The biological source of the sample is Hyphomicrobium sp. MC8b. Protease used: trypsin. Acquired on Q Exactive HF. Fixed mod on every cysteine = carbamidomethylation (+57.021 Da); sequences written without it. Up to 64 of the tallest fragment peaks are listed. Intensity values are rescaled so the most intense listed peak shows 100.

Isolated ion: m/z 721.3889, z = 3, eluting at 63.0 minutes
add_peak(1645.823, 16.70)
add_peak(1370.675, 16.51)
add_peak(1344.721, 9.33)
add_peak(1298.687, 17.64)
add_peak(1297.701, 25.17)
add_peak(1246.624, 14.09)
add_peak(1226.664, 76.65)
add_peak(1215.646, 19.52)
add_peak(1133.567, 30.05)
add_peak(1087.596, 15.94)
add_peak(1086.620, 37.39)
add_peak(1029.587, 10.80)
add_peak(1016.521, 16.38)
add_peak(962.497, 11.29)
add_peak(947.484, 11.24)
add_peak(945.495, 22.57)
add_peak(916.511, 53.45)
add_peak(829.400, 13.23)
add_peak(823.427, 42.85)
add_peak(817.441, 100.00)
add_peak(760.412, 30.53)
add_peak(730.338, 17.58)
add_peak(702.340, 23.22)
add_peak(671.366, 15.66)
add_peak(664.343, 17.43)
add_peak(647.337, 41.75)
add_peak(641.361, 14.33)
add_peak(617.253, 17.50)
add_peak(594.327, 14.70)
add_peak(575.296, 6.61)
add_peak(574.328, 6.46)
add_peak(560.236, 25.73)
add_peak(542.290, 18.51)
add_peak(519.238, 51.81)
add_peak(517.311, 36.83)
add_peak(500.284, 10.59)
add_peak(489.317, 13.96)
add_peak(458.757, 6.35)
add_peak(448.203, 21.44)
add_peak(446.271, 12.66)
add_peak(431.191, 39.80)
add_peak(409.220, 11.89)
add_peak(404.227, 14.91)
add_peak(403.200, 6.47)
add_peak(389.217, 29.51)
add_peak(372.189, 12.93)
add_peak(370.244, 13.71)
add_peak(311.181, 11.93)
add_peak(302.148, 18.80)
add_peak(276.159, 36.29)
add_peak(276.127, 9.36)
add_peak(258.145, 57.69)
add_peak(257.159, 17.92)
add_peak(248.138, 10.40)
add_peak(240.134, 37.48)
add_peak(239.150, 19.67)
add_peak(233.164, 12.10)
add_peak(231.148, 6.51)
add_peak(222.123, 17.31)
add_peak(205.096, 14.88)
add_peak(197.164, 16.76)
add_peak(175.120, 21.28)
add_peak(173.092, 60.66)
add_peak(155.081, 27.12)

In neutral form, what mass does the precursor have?
Take the m/z, subtract 1.00728, multiply what remains by 3, and you get 2161.145 Da.

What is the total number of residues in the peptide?
Number of residues: 20.

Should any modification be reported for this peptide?
No reportable modification.

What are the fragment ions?
155.081 = internal PG | 205.096 = internal GF | 239.150 = b2-H2O | 240.134 = b2-NH3 | 257.159 = b2 | 258.145 = y2-H2O | 276.159 = y2 | 302.148 = internal PGF | 370.244 = internal GLKA | 372.189 = internal KAGD | 389.217 = internal QFI | 404.227 = b3 | 409.220 = y8^2+ | 431.191 = internal PGFE | 448.203 = y4 | 458.757 = y9^2+ | 489.317 = a4 | 500.284 = b4-NH3 | 517.311 = b4 | 519.238 = y5 | 560.236 = internal PGFEE | 617.253 = internal PGFEEG | 647.337 = y6 | 664.343 = b12-H2O^2+ | 760.412 = y7 | 817.441 = y8 | 823.427 = y16^2+ | 916.511 = y9 | 947.484 = b8 | 1029.587 = y10 | 1086.620 = y11 | 1133.567 = b10 | 1215.646 = y12 | 1246.624 = b11 | 1344.721 = y13 | 1645.823 = y16

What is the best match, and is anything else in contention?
{"KQFIPGFEEGLVGLKAGDEK": "99%"}

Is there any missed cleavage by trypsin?
2, on the C-terminal side of K1 and K15.